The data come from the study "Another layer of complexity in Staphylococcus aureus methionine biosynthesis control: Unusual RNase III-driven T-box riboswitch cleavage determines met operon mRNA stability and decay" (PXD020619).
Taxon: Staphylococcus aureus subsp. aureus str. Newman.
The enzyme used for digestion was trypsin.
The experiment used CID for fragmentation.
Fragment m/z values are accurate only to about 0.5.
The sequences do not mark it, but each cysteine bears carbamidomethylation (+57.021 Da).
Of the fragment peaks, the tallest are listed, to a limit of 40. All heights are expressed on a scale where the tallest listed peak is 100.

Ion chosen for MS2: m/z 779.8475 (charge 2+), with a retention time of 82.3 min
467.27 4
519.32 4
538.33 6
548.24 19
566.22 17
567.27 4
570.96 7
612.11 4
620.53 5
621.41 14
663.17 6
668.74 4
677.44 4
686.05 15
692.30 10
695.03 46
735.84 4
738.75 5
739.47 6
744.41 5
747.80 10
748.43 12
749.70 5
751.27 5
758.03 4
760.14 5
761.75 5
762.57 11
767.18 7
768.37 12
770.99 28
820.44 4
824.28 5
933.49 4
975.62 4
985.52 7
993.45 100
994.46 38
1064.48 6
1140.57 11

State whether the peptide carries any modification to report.
Yes, the following: oxidation on M5 and oxidation on M9.

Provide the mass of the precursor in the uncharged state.
The expression (m/z − 1.00728) × 2 evaluates to 1557.680 Da.

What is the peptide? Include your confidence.
AVFTM(+15.99)PETM(+15.99)SQER, probability 99%

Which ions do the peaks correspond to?
993.45 -> y8, 695.03 -> y11^2, 994.46 -> y8 iso1, 770.99 -> prec-H2O^2, 548.24 -> b5-H2O, 566.22 -> b5, 686.05 -> y11-H2O^2, 621.41 -> y10^2, 1140.57 -> y9, 767.18 -> y6, 663.17 -> b6, 538.33 -> a5, 744.41 -> y12^2, 519.32 -> y4, 567.27 -> b5 iso1

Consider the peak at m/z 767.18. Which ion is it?
The peak at m/z 767.18 is the ion y6, which here means the last 6 residues (TMSQER), charge 1+.

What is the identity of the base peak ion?
The signal at m/z 993.45 is annotated y8: the last 8 residues (PETMSQER), charge 1+.

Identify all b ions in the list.
b5 and b6.